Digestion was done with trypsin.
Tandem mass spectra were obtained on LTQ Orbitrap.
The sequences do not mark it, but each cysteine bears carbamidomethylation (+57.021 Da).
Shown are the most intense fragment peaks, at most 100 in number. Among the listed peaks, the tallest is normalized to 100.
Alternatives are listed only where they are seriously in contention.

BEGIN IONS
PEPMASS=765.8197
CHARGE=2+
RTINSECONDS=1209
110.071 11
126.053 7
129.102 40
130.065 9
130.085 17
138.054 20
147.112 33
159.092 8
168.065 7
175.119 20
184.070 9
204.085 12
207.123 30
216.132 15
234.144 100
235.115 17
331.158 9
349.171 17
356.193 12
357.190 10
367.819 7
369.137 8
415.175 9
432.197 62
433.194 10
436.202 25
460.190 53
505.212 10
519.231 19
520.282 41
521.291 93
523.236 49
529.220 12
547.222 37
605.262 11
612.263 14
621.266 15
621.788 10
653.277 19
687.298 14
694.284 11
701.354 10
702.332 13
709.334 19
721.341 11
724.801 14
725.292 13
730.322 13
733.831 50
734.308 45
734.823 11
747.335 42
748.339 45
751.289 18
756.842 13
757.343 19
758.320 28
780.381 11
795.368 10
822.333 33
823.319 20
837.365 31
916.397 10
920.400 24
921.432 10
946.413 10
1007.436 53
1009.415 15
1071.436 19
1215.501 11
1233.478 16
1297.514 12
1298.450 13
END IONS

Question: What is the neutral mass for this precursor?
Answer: The m/z less the proton mass (1.00728), all multiplied by 2, is 1529.625 Da.

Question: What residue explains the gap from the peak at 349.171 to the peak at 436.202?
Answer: The observed gap, 87.031, agrees with the residue mass of serine (S), 87.032.

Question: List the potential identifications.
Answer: [Gln->pyro-Glu]-QNPHSM[Oxidation]GAWSSDSK
Estimated confidence: near certain
Could also be: none in contention

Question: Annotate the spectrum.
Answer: Imm-H (110.071); y1-H2O (129.102); y1-NH3 (130.085); y1 (147.112); Imm-W (159.092); y2-H2O (216.132); y2 (234.144); y3-H2O (331.158); y3 (349.171); a4 (432.197); y4 (436.202); b4 (460.190); a5 (519.231); y5 (523.236); b5-H2O (529.220); b5 (547.222); y12++ (653.277); b7 (751.289); b8-CH4SO (758.320); b8 (822.333); y8 (837.365); y10-CH4SO (1007.436); y10 (1071.436); b12 (1297.514)

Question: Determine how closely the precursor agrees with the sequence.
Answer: Against the calculated m/z of 765.8175, the error is +2.8 ppm.

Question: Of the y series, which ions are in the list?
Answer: y1, y2, y3, y4, y5, y8, y10 and y12.

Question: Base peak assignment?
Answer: Peak at m/z 234.144, assigned y2: the last 2 residues (SK), charge 1+.